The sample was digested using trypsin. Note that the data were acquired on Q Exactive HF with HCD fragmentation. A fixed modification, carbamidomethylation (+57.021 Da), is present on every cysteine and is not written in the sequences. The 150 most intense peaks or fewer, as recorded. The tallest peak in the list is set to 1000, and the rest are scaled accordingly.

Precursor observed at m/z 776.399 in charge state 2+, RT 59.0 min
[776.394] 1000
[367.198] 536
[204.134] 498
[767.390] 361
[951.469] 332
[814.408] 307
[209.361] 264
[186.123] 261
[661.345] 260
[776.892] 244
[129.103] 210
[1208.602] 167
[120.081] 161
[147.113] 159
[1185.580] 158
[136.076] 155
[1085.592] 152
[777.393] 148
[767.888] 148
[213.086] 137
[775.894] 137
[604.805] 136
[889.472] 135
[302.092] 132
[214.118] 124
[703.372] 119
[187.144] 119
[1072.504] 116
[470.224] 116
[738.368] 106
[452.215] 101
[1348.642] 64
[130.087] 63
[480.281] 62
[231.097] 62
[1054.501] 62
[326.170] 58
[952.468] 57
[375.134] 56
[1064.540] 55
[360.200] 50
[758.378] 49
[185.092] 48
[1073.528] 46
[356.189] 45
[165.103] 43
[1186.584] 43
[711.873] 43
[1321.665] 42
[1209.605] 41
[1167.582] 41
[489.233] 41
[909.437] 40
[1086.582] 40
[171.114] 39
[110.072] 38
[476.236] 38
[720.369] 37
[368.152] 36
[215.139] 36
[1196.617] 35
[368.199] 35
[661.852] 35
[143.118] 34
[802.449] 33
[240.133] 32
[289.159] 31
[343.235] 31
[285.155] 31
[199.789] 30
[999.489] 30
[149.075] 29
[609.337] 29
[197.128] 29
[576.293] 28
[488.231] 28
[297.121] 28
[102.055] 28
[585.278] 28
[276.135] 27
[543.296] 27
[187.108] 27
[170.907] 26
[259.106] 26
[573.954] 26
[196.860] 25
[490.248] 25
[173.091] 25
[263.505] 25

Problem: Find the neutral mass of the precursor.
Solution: The m/z less the proton mass (1.00728), all multiplied by 2, is 1550.783 Da.

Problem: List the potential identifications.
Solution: ETLGSIHGNYIYGK
Conf.: 90%

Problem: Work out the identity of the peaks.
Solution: y(1) = 147.113, y(2) = 204.134, y(3) = 367.198, y(4) = 480.281, y(7) = 814.408, y(8) = 951.469, y(8)^2 = 476.236, y(9) = 1064.540, y(10)^2 = 576.293, y(11) = 1208.602, y(11)^2 = 604.805, y(12) = 1321.665, y(12)^2 = 661.345, y(13)^2 = 711.873, b(2) = 231.097, b(5) = 488.231, b(7) = 738.368, b(9) = 909.437, b(10) = 1072.504, b(11) = 1185.580, b(12) = 1348.642, y(1)-H2O = 129.103, y(1)-NH3 = 130.087, y(2)-H2O = 186.123, y(2)-NH3 = 187.108, b(2)-H2O = 213.086, b(3)-H2O = 326.170, b(5)-H2O = 470.224, b(7)-H2O = 720.369, b(10)-H2O = 1054.501, b(11)-H2O = 1167.582, a(1) = 102.055, precursor-H2O^2 = 767.390, precursor^2 = 776.394, LG-CO internal = 143.118, LG internal = 171.114, TL-CO internal = 187.144, TL-H2O internal = 197.128, TL internal = 215.139, Imm-H = 110.072, Imm-Y = 136.076, y(3) iso1 = 368.199, y(12)^2 iso1 = 661.852, precursor-H2O^2 iso1 = 767.888, precursor^2 iso1 = 776.892, precursor^2 iso2 = 777.393, y(8) iso1 = 952.468, b(11) iso1 = 1186.584, y(11) iso1 = 1209.605

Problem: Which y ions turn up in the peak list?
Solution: y1, y2, y3, y4, y7, y8, y9, y10, y11, y12 and y13.

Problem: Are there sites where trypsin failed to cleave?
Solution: Zero.

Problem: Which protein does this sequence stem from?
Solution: Multidrug ABC transporter ATP-binding protein (BSQ49_01335, A0A3S6QMZ5, Liquorilactobacillus hordei), residues 242 to 255.

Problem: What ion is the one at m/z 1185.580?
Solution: m/z 1185.580 corresponds to b(11), i.e. the first 11 residues (ETLGSIHGNYI), charge 1+.